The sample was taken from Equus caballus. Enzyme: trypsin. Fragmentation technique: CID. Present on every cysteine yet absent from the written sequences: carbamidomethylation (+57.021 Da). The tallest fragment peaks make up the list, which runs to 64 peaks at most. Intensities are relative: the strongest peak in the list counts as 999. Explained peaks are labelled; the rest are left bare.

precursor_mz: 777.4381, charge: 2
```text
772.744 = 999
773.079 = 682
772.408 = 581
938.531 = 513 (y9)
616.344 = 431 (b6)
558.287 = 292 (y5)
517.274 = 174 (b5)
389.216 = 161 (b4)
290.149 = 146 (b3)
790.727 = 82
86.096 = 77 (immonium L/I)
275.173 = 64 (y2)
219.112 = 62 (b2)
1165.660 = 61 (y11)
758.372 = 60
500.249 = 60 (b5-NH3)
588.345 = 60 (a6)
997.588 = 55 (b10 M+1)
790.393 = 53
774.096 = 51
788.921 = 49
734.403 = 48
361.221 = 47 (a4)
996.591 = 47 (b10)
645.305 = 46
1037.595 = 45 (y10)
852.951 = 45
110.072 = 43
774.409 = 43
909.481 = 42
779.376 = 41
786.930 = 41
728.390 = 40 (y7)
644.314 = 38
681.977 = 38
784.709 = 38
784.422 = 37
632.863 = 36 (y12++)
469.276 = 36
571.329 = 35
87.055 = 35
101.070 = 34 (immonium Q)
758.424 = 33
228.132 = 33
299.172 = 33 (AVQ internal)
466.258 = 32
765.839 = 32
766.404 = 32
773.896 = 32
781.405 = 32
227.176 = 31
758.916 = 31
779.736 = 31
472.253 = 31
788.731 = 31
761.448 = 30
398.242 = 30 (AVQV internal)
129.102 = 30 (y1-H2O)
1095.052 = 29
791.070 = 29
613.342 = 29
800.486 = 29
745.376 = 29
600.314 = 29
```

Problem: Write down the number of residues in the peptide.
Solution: 15 residues.

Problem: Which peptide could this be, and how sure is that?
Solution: FAAVQVPIAVPADQK [almost certain]

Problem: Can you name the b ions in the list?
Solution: b2, b3, b4, b5, b6 and b10.

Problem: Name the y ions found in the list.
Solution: y2, y5, y7, y9, y10, y11 and y12.

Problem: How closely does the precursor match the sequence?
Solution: A theoretical m/z of 777.4379 puts the error at +0.2 ppm.

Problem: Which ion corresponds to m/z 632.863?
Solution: The signal at m/z 632.863 corresponds to y12++, namely the last 12 residues (VQVPIAVPADQK), charge 2+.